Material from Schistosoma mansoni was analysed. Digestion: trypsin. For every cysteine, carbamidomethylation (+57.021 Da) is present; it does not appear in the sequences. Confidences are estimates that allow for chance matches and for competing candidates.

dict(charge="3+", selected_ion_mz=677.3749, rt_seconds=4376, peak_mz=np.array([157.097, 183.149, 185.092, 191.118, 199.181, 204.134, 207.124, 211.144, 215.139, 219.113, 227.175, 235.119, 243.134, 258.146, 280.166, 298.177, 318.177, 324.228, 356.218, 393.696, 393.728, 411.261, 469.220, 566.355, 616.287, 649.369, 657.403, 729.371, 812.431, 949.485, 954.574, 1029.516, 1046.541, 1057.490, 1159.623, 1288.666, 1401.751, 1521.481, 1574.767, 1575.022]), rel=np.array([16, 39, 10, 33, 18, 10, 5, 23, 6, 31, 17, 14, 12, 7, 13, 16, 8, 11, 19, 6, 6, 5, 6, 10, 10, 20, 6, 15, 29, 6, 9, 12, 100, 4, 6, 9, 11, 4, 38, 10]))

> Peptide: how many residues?
Length: 18 residues.

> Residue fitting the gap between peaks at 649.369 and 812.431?
The two peaks differ by 163.062; this matches tyrosine (Y), residue mass 163.063.

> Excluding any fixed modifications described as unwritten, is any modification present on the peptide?
No.

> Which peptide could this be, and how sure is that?
FASPILLEIPHYAFLNGK (prob. 99%)

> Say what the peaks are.
m/z 157.097: internal-SP-CO
m/z 183.149: internal-PI-CO
m/z 185.092: internal-SP
m/z 191.118: a2
m/z 199.181: internal-IL-CO
m/z 204.134: y2
m/z 207.124: internal-PH-CO
m/z 211.144: internal-PI
m/z 215.139: internal-LE-CO
m/z 219.113: b2
m/z 227.175: internal-IL
m/z 235.119: internal-PH
m/z 243.134: internal-LE
m/z 280.166: internal-SPI-H2O
m/z 298.177: internal-SPI
m/z 318.177: y3
m/z 324.228: internal-PIL
m/z 356.218: internal-LLE
m/z 411.261: internal-SPIL
m/z 469.220: internal-PHYA
m/z 566.355: internal-PILLE
m/z 616.287: internal-PHYAF
m/z 649.369: y6
m/z 729.371: internal-PHYAFL
m/z 812.431: y7
m/z 949.485: y8
m/z 1029.516: y9-NH3
m/z 1046.541: y9
m/z 1159.623: y10
m/z 1288.666: y11
m/z 1401.751: y12

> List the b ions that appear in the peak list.
b2.

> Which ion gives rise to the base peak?
m/z 1046.541 is y9: the last 9 residues (PHYAFLNGK), charge 1+.

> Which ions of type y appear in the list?
y2, y3, y6, y7, y8, y9, y10, y11 and y12.

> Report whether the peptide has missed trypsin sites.
None present.